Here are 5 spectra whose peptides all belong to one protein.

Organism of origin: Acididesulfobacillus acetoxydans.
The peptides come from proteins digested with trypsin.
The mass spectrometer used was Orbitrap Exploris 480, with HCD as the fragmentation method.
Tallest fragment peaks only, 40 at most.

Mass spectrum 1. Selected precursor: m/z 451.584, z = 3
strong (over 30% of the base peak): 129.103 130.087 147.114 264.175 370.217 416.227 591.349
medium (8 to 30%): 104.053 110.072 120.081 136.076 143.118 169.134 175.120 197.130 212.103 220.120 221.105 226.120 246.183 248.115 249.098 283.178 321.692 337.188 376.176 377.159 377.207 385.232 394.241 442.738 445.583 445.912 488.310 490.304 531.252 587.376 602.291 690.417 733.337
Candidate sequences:
1. (pyro)-QHQFNKVELVK, 0.99
Fragment assignments: immonium H 110.072 | immonium F 120.081 | y1-H2O 129.103 | y1-NH3 130.087 | y1 147.114 | a2 221.105 | y2 246.183 | b2 249.098 | b3 377.159 | parent-H2O+++ 445.583 | parent-NH3+++ 445.912 | y4 488.310 | y5 587.376
Further peaks fit a co-eluting peptide: GLMADPSGR [z=2] - y1 175.120 | y4 416.227 | y5 531.252 | y6 602.291 | y7 733.337

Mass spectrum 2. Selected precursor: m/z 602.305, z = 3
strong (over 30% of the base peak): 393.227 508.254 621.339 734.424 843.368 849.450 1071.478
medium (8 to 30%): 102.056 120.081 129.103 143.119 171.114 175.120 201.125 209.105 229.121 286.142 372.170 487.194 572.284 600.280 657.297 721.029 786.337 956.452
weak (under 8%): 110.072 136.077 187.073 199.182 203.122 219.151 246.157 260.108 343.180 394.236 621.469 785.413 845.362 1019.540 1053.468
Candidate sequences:
1. AHYDIGEGLDILDFAR, 0.99
Fragment assignments: immonium E 102.056 | immonium H 110.072 | immonium F 120.081 | immonium Y 136.077 | internal-IG-CO 143.119 | internal-IG 171.114 | y1 175.120 | internal-GE 187.073 | internal-DI-CO 201.125 | b2 209.105 | internal-DI 229.121 | y2 246.157 | internal-DIG 286.142 | b3 372.170 | y3 393.227 | b4 487.194 | y4 508.254 | a5 572.284 | b5 600.280 | y5 621.339 | b6 657.297 | y6 734.424 | b8 843.368 | y7 849.450 | b9 956.452 | b10-H2O 1053.468 | b10 1071.478

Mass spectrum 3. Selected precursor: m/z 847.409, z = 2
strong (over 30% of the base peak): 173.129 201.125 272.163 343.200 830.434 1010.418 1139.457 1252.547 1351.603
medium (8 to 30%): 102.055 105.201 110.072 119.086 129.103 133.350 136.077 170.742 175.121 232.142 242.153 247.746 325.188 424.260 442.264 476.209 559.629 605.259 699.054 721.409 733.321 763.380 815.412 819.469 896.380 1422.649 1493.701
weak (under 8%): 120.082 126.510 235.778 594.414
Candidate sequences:
1. TVAAVLENYQEEDGR, 0.99
Fragment assignments: immonium E 102.055 | immonium Y 136.077 | a2 173.129 | y1 175.121 | b2 201.125 | y2 232.142 | internal-VAA 242.153 | b3 272.163 | b4-H2O 325.188 | b4 343.200 | b5-H2O 424.260 | b5 442.264 | y4 476.209 | y5 605.259 | y6 733.321 | y7 896.380 | y8 1010.418 | y9 1139.457 | y10 1252.547 | y11 1351.603 | y12 1422.649 | y13 1493.701

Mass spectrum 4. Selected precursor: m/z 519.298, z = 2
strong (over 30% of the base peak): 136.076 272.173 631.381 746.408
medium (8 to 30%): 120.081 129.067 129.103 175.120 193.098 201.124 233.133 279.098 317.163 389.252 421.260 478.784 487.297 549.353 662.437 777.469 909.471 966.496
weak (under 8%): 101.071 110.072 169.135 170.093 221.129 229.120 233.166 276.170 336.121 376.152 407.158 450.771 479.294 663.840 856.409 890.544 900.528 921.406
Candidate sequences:
1. M(ox)LDLKFVR, 0.99
Fragment assignments: immonium F 120.081 | y1 175.120 | a2 233.133 | b3 376.152 | y3 421.260 | parent-CH4SO++ 487.297 | y4 549.353 | y5 662.437 | y6 777.469 | y7 890.544
Further peaks fit a co-eluting peptide: AGYDLELTR [z=2] - b2 129.067 | y2 276.170 | y3 389.252 | b4 407.158 | y5 631.381 | y6 746.408 | y7 909.471 | y8 966.496

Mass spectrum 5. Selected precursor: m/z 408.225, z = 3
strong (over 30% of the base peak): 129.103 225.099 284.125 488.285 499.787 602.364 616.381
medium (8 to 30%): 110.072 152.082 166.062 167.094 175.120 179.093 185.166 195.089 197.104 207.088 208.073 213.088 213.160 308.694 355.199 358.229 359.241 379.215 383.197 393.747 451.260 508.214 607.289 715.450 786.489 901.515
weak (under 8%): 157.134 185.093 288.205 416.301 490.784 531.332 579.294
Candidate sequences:
1. SHPDAVKEALR, 0.99
Fragment assignments: immonium H 110.072 | y1 175.120 | internal-PD-CO 185.093 | a2 197.104 | b2-H2O 207.088 | internal-PD 213.088 | b2 225.099 | internal-PDA 284.125 | y2 288.205 | y5++ 308.694 | y6++ 358.229 | y3 359.241 | y10+++ 379.215 | internal-PDAV 383.197 | y7++ 393.747 | y8++ 451.260 | y4 488.285 | y9-H2O++ 490.784 | y9++ 499.787 | b5 508.214 | a6 579.294 | b6 607.289 | y5 616.381 | y6 715.450 | y7 786.489 | y8 901.515

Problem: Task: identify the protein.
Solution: Serine--tRNA ligase (serS, A0A8S0W1T1).

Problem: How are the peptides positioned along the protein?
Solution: MLDLKFVR (1-8), SHPDAVKEALR (9-19), AHYDIGEGLDILDFAR (138-153), QHQFNKVELVK (276-286), TVAAVLENYQEEDGR (390-404).

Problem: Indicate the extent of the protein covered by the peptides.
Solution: Coverage by residue: 61 of 421 (14%).